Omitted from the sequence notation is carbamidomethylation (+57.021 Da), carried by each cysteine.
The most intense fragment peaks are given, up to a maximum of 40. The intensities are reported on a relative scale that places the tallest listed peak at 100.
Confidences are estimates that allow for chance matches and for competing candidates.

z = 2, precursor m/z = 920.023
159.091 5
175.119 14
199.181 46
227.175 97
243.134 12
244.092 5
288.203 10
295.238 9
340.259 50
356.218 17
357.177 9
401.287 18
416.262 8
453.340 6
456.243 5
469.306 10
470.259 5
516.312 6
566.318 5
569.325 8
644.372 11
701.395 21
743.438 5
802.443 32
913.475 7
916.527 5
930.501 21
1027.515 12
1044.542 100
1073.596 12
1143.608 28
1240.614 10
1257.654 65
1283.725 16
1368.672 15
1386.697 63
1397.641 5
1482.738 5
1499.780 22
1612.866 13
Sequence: ILLLENVNQTGQDILR, probability 99%
Observed mass: 1838.031 Da
Order not shown by the fragments: none
Fragment matches:
y1 175.119
a2 199.181
b2 227.175
LE internal 243.134
EN internal 244.092
y2 288.203
b3 340.259
LLE internal 356.218
LEN internal 357.177
y3 401.287
b4 453.340
LENV internal 456.243
LLEN internal 470.259
y4 516.312
y5 644.372
y6 701.395
y7 802.443
y8-NH3 913.475
y8 930.501
y9-NH3 1027.515
y9 1044.542
y10 1143.608
y11 1257.654
y12 1386.697
y13 1499.780
y14 1612.866

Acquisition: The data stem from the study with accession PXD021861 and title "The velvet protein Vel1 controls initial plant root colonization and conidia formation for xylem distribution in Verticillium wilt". Sample from Verticillium dahliae JR2. The protease here was trypsin. The mass spectrometer was Q Exactive HF. Fragment m/z values are singly charged equivalents where a charge could be assigned, and as recorded otherwise.